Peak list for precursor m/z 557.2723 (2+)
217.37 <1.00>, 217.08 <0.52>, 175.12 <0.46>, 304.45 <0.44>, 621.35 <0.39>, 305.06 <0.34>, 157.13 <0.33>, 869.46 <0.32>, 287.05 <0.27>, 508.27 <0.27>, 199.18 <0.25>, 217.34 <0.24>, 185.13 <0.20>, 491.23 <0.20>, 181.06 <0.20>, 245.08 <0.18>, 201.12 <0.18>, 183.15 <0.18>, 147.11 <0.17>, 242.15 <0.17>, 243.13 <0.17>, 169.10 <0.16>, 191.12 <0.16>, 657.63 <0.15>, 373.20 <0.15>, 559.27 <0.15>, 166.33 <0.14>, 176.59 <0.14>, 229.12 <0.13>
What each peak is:
m/z 175.12: y1 +R
m/z 508.27: y3 +WF
m/z 621.35: y4 +L
m/z 869.46: y6 +TF
m/z 245.08: b2 +DE
m/z 491.23: y3-NH3
m/z 217.08: a2
Top hit: DETFLWFR 0.98
Mods: none
Matched intensity: 31%
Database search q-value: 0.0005
From protein: Unconventional myosin-X (MYO10, Q9HD67)
Protein positions: 1201-1208
Taxon: Homo sapiens
Observed mass: 1112.530 Da

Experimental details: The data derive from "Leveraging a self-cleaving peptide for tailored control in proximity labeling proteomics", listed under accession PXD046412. Origin (species): Homo sapiens. Experimental condition: material: cells; extract: streptavidin pull-down of biotinylated proteins. For digestion, trypsin was used. Instrument: Q Exactive HF. Peaks come from MaxQuant's processed lists, in which most multiply charged fragments are given as 1+.